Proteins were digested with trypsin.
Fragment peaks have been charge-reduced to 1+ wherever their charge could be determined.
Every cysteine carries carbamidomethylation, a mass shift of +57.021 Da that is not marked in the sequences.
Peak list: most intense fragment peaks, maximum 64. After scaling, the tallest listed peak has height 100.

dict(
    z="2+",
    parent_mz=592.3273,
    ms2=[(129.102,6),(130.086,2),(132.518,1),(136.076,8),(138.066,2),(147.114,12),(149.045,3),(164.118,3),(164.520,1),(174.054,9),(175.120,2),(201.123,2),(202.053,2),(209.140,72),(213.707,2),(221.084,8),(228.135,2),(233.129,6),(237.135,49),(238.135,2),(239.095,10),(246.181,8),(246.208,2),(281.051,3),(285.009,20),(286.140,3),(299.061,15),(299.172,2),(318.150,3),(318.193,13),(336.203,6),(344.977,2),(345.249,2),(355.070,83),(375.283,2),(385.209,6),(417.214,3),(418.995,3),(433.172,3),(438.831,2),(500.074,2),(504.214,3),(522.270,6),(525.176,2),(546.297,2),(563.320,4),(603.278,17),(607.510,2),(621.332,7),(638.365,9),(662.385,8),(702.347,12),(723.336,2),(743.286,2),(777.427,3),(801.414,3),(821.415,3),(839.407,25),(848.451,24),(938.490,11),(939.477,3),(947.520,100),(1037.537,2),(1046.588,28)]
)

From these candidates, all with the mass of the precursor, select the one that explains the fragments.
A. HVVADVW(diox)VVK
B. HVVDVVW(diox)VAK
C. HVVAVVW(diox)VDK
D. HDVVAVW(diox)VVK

HVVADVW(diox)VVK, labeled A.

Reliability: strong, 90%
Fragment ions: y1-H2O 129.102 | y1-NH3 130.086 | y1 147.114 | a2 209.140 | b2 237.135 | y2 246.181 | internal VAD 286.140 | b3-H2O 318.193 | b3 336.203 | y3 345.249 | internal VVAD 385.209 | internal VW(diox)V 417.214 | internal DVW(diox) 433.172 | b5 522.270 | y4-NH3 546.297 | y4 563.320 | b6 621.332 | y5 662.385 | b7 839.407 | y7 848.451 | y8 947.520 | b9 1037.537 | y9 1046.588